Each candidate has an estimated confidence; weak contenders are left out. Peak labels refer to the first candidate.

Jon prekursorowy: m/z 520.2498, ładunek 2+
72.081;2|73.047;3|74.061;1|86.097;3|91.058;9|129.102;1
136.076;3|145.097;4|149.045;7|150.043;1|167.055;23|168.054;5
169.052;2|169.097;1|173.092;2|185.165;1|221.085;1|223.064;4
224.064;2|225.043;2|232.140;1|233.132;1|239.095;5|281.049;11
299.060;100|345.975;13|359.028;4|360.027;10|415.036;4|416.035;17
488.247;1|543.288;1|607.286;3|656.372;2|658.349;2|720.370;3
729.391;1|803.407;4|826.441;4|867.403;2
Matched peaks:
- y2 +GR, 232.140
- y5 +DM[Oxidation]I, 607.286
- y6 +I, 720.370
- y7 +M[Oxidation], 867.403
- b2 +TA, 173.092
- y5-64, 543.288
- y6-64, 656.372
- y7-64, 803.407
- a1, 74.061
- a2, 145.097
- p-64^2+, 488.247
- imm L/I, 86.097
Potential peptides:
- TAM[Oxidation]IDM[Oxidation]IGR (confidence 0.90)
Monoisotopic mass: 1038.4838 Da; Mass error: +1.2 ppm; Matched intensity: 10%; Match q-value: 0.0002; Protein: TPR repeat protein (NVIE_008090, A0A060HN84); Position in protein: 350-358; Neutral mass: 1038.485 Da

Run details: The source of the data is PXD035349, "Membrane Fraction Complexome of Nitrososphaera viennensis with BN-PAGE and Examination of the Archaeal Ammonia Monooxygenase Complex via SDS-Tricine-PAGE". The sample was prepared from Nitrososphaera viennensis EN76. Conditions of this sample: strain: EN76; material: membrane fraction; medium: freshwater medium with ammonium chloride and pyruvate; setting: continuous bioreactor culture; extract: n-dodecyl-beta-D-maltoside solubilised membrane proteins, gel bands. The protein sample was treated with trypsin for digestion. Which instrument? Q Exactive HF. The peak lists were processed by MaxQuant, which moves fragments of known charge to their 1+ m/z.